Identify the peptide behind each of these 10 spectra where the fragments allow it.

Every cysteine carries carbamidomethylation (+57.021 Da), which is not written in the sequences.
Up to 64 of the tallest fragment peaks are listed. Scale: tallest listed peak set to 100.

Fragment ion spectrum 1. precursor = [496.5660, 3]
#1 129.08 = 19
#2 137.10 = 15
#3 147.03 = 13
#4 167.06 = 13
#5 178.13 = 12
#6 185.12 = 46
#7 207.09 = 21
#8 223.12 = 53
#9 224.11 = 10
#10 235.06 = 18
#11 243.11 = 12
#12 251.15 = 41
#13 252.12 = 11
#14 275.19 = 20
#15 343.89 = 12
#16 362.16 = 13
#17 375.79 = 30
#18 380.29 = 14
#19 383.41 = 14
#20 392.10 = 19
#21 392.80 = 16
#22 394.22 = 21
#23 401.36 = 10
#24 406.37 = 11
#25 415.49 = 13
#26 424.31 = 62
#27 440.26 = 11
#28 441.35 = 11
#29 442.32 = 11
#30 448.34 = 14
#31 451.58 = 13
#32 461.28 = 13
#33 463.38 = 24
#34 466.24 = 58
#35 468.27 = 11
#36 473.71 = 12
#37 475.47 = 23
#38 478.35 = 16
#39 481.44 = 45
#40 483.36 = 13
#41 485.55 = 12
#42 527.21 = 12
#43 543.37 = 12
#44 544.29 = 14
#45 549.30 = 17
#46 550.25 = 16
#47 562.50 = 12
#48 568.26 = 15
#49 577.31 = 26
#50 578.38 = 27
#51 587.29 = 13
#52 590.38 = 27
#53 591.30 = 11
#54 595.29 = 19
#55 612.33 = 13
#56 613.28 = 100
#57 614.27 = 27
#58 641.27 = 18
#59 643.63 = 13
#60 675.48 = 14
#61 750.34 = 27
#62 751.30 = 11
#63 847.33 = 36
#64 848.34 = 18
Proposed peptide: HLEM[+15.9949]NPHFGSHR[+10.0083] [confident, 99%]
Calculated mass: 1486.6763 Da; Precursor error: -0.1 ppm; Cleavages seen: 7 of 11; Residues the ladder does not order: H1-L2, E3-M4, G9-H11
Ion assignments: [(185.12, "y1"), (466.24, "y4"), (613.28, "y5"), (750.34, "y6"), (375.79, "y6^2"), (847.33, "y7"), (424.31, "y7^2"), (481.44, "y8^2"), (251.15, "b2"), (527.21, "b4"), (641.27, "b5"), (167.06, "y1-H2O"), (595.29, "y5-H2O"), (362.16, "b3-H2O"), (223.12, "a2"), (614.27, "y5+i"), (751.30, "y6+i"), (848.34, "y7+i")]

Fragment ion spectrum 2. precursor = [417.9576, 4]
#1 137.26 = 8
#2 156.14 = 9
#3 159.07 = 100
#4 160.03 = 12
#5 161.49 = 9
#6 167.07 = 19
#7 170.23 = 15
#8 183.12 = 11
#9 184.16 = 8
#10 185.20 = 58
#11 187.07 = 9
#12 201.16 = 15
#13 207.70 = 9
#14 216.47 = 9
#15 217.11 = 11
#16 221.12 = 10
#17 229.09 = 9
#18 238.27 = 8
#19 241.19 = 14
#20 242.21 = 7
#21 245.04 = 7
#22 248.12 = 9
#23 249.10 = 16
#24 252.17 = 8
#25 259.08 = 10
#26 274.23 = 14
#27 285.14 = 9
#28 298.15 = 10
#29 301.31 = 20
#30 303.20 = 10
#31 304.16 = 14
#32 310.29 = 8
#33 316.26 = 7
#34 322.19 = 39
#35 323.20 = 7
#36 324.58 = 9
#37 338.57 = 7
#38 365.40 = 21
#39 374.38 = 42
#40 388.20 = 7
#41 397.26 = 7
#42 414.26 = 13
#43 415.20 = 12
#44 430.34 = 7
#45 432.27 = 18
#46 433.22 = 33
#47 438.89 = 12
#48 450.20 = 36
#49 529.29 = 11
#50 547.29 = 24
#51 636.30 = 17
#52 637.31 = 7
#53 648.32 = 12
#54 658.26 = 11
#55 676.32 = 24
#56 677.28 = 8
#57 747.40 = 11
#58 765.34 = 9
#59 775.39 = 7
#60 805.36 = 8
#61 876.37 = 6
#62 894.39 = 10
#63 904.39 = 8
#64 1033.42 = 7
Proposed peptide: R[+10.0083]K[+8.0142]EDEVEEWQHR[+10.0083] [confident, 99%]
Calculated mass: 1667.8010 Da; Precursor error: +0.2 ppm; Cleavages seen: 10 of 11; Residues the ladder does not order: R1-K2
Ion assignments: [(185.20, "y1"), (322.19, "y2"), (450.20, "y3"), (636.30, "y4"), (765.34, "y5"), (894.39, "y6"), (303.20, "b2"), (432.27, "b3"), (547.29, "b4"), (274.23, "b4^2"), (676.32, "b5"), (338.57, "b5^2"), (775.39, "b6"), (388.20, "b6^2"), (904.39, "b7"), (1033.42, "b8"), (167.07, "y1-H2O"), (304.16, "y2-H2O"), (433.22, "y3-NH3"), (747.40, "y5-H2O"), (876.37, "y6-H2O"), (438.89, "y6-H2O^2"), (285.14, "b2-H2O"), (414.26, "b3-H2O"), (529.29, "b4-H2O"), (658.26, "b5-H2O"), (648.32, "a5"), (159.07, "immonium W"), (637.31, "y4+i"), (677.28, "b5+i")]

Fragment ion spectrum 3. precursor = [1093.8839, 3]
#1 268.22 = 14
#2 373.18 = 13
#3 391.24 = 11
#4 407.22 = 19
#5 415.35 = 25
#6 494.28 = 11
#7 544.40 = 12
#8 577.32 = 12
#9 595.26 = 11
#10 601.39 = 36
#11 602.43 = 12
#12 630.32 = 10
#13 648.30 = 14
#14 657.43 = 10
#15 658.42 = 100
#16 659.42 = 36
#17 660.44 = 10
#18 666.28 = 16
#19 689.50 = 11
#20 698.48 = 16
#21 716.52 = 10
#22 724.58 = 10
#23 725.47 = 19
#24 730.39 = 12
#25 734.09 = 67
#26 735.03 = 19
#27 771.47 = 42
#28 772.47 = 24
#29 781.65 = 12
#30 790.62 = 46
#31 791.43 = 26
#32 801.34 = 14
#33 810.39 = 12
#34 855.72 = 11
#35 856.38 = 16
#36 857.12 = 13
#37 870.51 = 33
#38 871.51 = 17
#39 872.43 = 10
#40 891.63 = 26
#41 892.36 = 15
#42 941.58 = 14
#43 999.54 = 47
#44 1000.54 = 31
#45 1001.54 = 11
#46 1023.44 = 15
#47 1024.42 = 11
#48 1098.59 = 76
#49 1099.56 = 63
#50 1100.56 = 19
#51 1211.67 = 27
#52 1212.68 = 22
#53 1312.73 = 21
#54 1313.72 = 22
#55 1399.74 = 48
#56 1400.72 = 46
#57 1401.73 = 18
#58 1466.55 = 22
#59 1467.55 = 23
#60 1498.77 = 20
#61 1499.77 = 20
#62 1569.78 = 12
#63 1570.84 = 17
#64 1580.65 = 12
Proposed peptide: MFQSTAGSGGVQEDALMAVSTLVEVLGGEFLK[+8.0142] [confident, 99%]
Calculated mass: 3278.6294 Da; Precursor error: +0.1 ppm; Cleavages seen: 22 of 31; Residues the ladder does not order: M1-Q3, G7-S8, G9-V11, Q12-A15, L31-K32
Ion assignments: [(268.22, "y2"), (415.35, "y3"), (544.40, "y4"), (601.39, "y5"), (658.42, "y6"), (771.47, "y7"), (870.51, "y8"), (999.54, "y9"), (1098.59, "y10"), (1211.67, "y11"), (1312.73, "y12"), (1399.74, "y13"), (1498.77, "y14"), (1569.78, "y15"), (407.22, "b3"), (494.28, "b4"), (595.26, "b5"), (666.28, "b6"), (810.39, "b8"), (1023.44, "b11"), (1466.55, "b15"), (790.62, "b16^2"), (855.72, "b17^2"), (891.63, "b18^2"), (577.32, "b5-H2O"), (648.30, "b6-H2O"), (602.43, "y5+i"), (659.42, "y6+i"), (772.47, "y7+i"), (871.51, "y8+i"), (1024.42, "b11+i"), (1099.56, "y10+i"), (1212.68, "y11+i"), (1400.72, "y13+i"), (1467.55, "b15+i"), (1499.77, "y14+i")]

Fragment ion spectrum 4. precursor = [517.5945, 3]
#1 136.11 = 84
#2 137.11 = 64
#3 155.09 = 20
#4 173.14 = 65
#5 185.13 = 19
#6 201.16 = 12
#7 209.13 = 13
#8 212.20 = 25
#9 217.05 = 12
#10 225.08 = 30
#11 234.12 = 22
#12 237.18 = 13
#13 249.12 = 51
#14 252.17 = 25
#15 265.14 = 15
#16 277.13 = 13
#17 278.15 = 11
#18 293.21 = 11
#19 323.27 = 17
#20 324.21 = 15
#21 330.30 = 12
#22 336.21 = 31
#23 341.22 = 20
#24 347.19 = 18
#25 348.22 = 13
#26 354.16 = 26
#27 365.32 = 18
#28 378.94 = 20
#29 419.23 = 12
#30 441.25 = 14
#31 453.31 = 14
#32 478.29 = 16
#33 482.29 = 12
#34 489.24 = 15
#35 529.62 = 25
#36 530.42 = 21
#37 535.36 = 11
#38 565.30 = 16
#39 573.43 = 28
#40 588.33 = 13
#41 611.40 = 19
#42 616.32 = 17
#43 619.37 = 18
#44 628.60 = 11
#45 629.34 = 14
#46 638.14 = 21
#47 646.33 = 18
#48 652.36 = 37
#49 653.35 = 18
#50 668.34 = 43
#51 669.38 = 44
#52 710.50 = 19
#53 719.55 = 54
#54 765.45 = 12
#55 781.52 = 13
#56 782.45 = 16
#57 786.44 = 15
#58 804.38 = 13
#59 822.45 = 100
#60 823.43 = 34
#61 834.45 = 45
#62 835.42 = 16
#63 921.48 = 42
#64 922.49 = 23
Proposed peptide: IYESHVGISSHEGK[+8.0142] [confident, 99%]
Calculated mass: 1549.7616 Da; Precursor error: +0.0 ppm; Cleavages seen: 12 of 13; Residues the ladder does not order: S4-H5
Ion assignments: [(155.09, "y1"), (212.20, "y2"), (341.22, "y3"), (478.29, "y4"), (565.30, "y5"), (652.36, "y6"), (765.45, "y7"), (822.45, "y8"), (921.48, "y9"), (573.43, "y11^2"), (638.14, "y12^2"), (719.55, "y13^2"), (277.13, "b2"), (365.32, "b6^2"), (786.44, "b7"), (249.12, "a2"), (136.11, "immonium Y"), (653.35, "y6+i"), (823.43, "y8+i"), (922.49, "y9+i")]

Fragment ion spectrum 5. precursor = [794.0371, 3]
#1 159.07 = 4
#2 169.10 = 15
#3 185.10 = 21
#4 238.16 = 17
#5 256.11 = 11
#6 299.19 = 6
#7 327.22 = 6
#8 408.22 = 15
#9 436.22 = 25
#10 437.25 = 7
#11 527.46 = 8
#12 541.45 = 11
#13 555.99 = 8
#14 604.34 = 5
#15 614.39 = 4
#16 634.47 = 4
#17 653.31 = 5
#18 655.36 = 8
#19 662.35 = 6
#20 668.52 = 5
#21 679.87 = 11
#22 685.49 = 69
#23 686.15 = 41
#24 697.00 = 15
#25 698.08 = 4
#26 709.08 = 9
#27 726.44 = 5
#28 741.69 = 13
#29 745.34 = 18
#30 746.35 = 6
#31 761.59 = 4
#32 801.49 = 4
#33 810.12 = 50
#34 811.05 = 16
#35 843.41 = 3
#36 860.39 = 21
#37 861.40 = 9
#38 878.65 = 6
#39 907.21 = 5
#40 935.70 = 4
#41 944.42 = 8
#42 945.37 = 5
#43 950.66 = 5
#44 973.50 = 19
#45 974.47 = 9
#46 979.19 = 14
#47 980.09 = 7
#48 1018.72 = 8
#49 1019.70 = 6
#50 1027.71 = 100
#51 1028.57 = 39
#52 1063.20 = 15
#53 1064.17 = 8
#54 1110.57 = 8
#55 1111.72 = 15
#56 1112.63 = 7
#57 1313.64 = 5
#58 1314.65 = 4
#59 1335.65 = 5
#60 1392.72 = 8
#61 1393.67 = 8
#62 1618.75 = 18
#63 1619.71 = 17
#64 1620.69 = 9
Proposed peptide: ASPAPGSGHPEGPGAHLDMNSLDR[+10.0083] [confident, 99%]
Calculated mass: 2379.0901 Da; Precursor error: -0.3 ppm; Cleavages seen: 17 of 23; Residues the ladder does not order: A1-S2, P13-A15, N20-D23
Ion assignments: [(185.10, "y1"), (614.39, "y5"), (745.34, "y6"), (860.39, "y7"), (973.50, "y8"), (1110.57, "y9"), (555.99, "y9^2"), (1335.65, "y12"), (668.52, "y12^2"), (1392.72, "y13"), (697.00, "y13^2"), (761.59, "y14^2"), (1618.75, "y15"), (810.12, "y15^2"), (878.65, "y16^2"), (907.21, "y17^2"), (950.66, "y18^2"), (979.19, "y19^2"), (653.31, "y19^3"), (1027.71, "y20^2"), (685.49, "y20^3"), (1063.20, "y21^2"), (709.08, "y21^3"), (1111.72, "y22^2"), (741.69, "y22^3"), (159.07, "b2"), (256.11, "b3"), (327.22, "b4"), (843.41, "y7-NH3"), (238.16, "b3-H2O"), (299.19, "a4"), (746.35, "y6+i"), (861.40, "y7+i"), (974.47, "y8+i"), (1393.67, "y13+i"), (1619.71, "y15+i")]

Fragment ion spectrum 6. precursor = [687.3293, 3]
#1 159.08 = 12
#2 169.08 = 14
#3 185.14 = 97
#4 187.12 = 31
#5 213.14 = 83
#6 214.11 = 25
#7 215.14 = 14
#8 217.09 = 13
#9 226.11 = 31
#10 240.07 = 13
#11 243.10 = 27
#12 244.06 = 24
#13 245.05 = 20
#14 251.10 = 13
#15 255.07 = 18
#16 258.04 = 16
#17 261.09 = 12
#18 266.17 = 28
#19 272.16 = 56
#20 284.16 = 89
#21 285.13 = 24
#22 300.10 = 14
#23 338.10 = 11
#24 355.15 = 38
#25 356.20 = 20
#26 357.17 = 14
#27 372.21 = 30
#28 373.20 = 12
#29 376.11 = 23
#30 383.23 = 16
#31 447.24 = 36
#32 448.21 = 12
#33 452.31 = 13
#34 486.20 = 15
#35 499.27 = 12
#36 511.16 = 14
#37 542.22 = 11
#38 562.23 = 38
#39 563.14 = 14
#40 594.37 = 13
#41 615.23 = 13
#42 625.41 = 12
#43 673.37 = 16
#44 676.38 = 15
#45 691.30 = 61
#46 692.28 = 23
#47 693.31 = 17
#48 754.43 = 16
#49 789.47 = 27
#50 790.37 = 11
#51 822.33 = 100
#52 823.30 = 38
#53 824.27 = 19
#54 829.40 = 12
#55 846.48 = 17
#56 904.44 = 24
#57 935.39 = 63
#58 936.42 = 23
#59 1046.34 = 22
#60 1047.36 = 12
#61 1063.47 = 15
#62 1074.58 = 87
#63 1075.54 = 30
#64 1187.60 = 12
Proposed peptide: VLAVNQENEQLMEDYEK[+8.0142] [confident, 99%]
Calculated mass: 2058.9659 Da; Precursor error: +0.1 ppm; Cleavages seen: 10 of 16; Residues the ladder does not order: V1-L2, A3-V4, N5-Q6, N8-E9, Y15-K17
Ion assignments: [(447.24, "y3"), (562.23, "y4"), (691.30, "y5"), (822.33, "y6"), (935.39, "y7"), (1063.47, "y8"), (213.14, "b2"), (383.23, "b4"), (625.41, "b6"), (754.43, "b7"), (499.27, "b9^2"), (676.38, "b12-H2O^2"), (185.14, "a2"), (266.17, "b3-H2O or y2-H2O"), (284.16, "y2 or b3"), (448.21, "y3+i"), (563.14, "y4+i"), (692.28, "y5+i"), (823.30, "y6+i"), (936.42, "y7+i")]

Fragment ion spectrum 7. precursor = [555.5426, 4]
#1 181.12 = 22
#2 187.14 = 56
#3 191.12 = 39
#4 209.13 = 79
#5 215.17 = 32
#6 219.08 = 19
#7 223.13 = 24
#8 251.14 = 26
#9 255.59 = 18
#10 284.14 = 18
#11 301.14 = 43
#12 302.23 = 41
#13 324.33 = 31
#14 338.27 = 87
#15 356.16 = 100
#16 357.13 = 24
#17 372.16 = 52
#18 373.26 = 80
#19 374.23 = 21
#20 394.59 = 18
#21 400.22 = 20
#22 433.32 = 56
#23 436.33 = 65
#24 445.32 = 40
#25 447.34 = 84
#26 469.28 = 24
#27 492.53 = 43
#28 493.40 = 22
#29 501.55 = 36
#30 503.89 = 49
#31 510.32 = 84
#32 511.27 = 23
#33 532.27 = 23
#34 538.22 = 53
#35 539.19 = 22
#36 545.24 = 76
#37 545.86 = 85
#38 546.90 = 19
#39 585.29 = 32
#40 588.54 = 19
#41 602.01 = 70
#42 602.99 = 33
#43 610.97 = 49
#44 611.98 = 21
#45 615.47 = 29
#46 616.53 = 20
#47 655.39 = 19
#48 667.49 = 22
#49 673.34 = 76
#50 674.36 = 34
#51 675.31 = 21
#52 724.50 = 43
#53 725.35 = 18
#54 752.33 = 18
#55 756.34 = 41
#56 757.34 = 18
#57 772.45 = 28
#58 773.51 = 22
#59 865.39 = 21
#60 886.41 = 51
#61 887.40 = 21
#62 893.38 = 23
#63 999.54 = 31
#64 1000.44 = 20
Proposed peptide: FAHIDGDHLTLLNVYHAFK[+8.0142] [confident, 99%]
Calculated mass: 2218.1415 Da; Precursor error: -0.1 ppm; Cleavages seen: 13 of 18; Residues the ladder does not order: F1-A2, D5-D7, T10-L11, F18-K19
Ion assignments: [(302.23, "y2"), (373.26, "y3"), (187.14, "y3^2"), (510.32, "y4"), (673.34, "y5"), (772.45, "y6"), (886.41, "y7"), (999.54, "y8"), (219.08, "b2"), (356.16, "b3"), (469.28, "b4"), (756.34, "b7"), (893.38, "b8"), (447.34, "b8^2"), (503.89, "b9^2"), (610.97, "b11^2"), (667.49, "b12^2"), (724.50, "b13^2"), (191.12, "a2"), (865.39, "a8"), (357.13, "b3+i"), (374.23, "y3+i"), (511.27, "y4+i"), (674.36, "y5+i"), (757.34, "b7+i"), (887.40, "y7+i"), (1000.44, "y8+i")]

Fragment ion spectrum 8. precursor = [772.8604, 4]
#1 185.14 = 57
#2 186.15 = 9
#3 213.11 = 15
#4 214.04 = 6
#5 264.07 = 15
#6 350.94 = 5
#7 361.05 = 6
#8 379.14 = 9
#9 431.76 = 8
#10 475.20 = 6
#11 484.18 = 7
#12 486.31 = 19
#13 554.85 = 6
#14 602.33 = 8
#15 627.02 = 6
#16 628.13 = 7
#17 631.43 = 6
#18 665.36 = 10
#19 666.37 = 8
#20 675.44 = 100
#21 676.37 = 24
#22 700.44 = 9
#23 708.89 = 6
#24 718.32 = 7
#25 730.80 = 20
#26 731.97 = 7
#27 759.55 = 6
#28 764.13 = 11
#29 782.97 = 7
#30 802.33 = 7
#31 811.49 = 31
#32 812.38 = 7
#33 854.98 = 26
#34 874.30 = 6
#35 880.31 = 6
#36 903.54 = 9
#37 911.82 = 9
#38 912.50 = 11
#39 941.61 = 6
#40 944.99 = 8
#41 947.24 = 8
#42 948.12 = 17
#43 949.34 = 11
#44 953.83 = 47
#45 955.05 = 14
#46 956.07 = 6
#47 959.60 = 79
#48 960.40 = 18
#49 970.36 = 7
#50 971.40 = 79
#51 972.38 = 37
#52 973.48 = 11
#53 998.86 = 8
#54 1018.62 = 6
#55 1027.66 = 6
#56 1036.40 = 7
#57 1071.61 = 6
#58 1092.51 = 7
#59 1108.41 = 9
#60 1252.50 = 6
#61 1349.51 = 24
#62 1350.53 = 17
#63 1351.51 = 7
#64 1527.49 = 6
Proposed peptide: LVPR[+10.0083]PGSGSSSGSSNSGSQPGSHPGSQSGSGER[+10.0083] [confident, 99%]
Calculated mass: 3087.4105 Da; Precursor error: +0.6 ppm; Cleavages seen: 13 of 32; Residues the ladder does not order: L1-V2, P3-S11, S18-Q19, G21-S22, G25-Q27, S28-R33
Ion assignments: [(602.33, "y6"), (874.30, "y9"), (971.40, "y10"), (486.31, "y10^2"), (1108.41, "y11"), (554.85, "y11^2"), (1252.50, "y13"), (627.02, "y13^2"), (1349.51, "y14"), (675.44, "y14^2"), (782.97, "y16^2"), (811.49, "y17^2"), (854.98, "y18^2"), (911.82, "y19^2"), (998.86, "y21^2"), (1027.66, "y22^2"), (959.60, "y31^3"), (213.11, "b2"), (1092.51, "b12"), (802.33, "y17-H2O^2"), (700.44, "b7-NH3"), (185.14, "y1 or a2"), (972.38, "y10+i"), (1350.53, "y14+i")]

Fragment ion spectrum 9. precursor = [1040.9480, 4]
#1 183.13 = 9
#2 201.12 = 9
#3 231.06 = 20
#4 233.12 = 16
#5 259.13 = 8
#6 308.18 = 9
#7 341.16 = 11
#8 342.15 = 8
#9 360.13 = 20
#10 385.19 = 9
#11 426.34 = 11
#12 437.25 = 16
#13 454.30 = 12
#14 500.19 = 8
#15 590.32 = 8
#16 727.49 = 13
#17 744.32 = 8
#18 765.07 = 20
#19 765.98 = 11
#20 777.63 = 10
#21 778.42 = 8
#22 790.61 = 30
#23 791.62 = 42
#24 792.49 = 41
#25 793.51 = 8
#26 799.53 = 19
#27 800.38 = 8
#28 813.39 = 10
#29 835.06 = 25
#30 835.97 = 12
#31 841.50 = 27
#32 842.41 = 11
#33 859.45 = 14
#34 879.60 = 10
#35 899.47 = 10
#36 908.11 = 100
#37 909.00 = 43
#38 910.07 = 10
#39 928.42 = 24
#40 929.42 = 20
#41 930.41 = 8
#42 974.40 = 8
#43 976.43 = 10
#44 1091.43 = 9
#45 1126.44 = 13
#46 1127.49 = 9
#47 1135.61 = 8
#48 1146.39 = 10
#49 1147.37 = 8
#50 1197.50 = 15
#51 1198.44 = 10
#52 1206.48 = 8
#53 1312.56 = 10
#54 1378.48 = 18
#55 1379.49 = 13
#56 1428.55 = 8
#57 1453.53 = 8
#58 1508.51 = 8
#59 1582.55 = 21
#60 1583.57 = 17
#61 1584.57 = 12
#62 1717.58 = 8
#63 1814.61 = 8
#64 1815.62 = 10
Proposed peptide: no confident match

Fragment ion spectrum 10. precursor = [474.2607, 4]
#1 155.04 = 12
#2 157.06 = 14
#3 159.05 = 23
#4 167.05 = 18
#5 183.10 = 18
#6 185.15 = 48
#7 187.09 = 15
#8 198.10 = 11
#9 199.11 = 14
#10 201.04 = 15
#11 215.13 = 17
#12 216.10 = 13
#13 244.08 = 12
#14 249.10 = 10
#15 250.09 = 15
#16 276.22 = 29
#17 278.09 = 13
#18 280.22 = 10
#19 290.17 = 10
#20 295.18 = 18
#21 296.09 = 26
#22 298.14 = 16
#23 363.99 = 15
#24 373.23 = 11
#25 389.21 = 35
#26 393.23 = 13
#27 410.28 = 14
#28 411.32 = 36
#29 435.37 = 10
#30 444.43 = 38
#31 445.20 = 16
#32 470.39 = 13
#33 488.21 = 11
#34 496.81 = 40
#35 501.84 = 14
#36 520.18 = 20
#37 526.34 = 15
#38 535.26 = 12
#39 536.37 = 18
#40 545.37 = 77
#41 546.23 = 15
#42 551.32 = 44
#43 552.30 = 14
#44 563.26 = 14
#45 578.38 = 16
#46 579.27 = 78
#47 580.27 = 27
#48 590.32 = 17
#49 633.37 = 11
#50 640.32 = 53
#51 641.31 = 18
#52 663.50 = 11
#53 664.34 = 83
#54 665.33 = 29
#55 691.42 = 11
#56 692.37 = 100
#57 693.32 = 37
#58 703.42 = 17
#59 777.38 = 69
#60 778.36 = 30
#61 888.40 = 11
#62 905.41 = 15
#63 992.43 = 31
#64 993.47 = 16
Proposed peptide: R[+10.0083]EPWLLPSQHNDIIR[+10.0083] [confident, 99%]
Calculated mass: 1893.0124 Da; Precursor error: +0.7 ppm; Cleavages seen: 13 of 14; Residues the ladder does not order: R1-E2
Ion assignments: [(185.15, "y1"), (298.14, "y2"), (411.32, "y3"), (526.34, "y4"), (640.32, "y5"), (777.38, "y6"), (389.21, "y6^2"), (905.41, "y7"), (992.43, "y8"), (496.81, "y8^2"), (545.37, "y9^2"), (296.09, "b2"), (393.23, "b3"), (579.27, "b4"), (290.17, "b4^2"), (692.37, "b5"), (167.05, "y1-H2O"), (280.22, "y2-H2O"), (888.40, "y7-NH3"), (278.09, "b2-H2O"), (664.34, "a5"), (159.05, "immonium W"), (580.27, "b4+i"), (641.31, "y5+i"), (693.32, "b5+i"), (778.36, "y6+i"), (993.47, "y8+i")]

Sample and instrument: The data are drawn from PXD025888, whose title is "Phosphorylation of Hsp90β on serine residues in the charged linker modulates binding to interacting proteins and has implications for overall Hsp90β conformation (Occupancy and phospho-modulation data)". Species: Homo sapiens. Spectrometer: Orbitrap Fusion. Low-resolution MS/MS; allow 0.5 m/z on fragment masses.